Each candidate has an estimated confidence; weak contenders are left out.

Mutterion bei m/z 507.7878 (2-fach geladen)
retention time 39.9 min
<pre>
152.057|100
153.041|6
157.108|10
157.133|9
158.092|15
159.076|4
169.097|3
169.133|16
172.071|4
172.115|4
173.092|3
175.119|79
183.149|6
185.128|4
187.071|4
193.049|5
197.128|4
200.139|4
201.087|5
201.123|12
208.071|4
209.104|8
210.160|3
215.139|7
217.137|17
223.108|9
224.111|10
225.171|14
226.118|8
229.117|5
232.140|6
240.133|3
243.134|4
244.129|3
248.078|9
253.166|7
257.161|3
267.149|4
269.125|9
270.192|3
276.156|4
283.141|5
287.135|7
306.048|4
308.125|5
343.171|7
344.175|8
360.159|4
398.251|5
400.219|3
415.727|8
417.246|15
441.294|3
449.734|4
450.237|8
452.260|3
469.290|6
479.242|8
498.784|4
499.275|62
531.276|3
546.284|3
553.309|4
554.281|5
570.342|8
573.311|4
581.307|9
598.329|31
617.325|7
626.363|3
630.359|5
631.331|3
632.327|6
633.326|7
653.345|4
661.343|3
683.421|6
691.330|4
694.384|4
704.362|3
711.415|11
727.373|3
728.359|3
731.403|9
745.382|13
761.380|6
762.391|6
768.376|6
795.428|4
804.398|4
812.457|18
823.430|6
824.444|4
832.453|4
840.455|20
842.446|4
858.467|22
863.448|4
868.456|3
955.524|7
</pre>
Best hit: RLQAELER (prob. 99%)
PTMs: none
Chemical formula: C42H75N15O14
Theoretical neutral mass: 1013.5618 Da
Mass error: -0.7 ppm
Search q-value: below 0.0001
Precursor neutral mass: 1013.561 Da
Interpreted peaks: 157.108: y1-H2O, 158.092: y1-NH3, 175.119: y1, 253.166: b2-NH3, 270.192: b2, 287.135: y2-NH3, 398.251: b3, 400.219: y3-NH3, 417.246: y3, 441.294: a4, 452.260: b4-NH3, 469.290: b4, 498.784: precursor-H2O²⁺, 499.275: precursor-NH3²⁺, 546.284: y4, 581.307: b5-NH3, 598.329: b5, 617.325: y5, 683.421: a6, 694.384: b6-NH3, 711.415: b6, 727.373: y6-H2O, 728.359: y6-NH3, 745.382: y6, 812.457: a7, 823.430: b7-NH3, 840.455: b7, 858.467: y7
Likely also present: MLDVGQGHR, charge 2, m/z 506.75; its peaks: 360.159: b3, 554.281: y5, 653.345: y6, 768.376: y7

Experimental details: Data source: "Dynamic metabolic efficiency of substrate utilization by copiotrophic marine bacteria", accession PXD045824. Species in the dataset: Alteromonas macleodii and Ruegeria pomeroyi DSS-3. Proteolysis was carried out with trypsin. The instrument used was Orbitrap Fusion.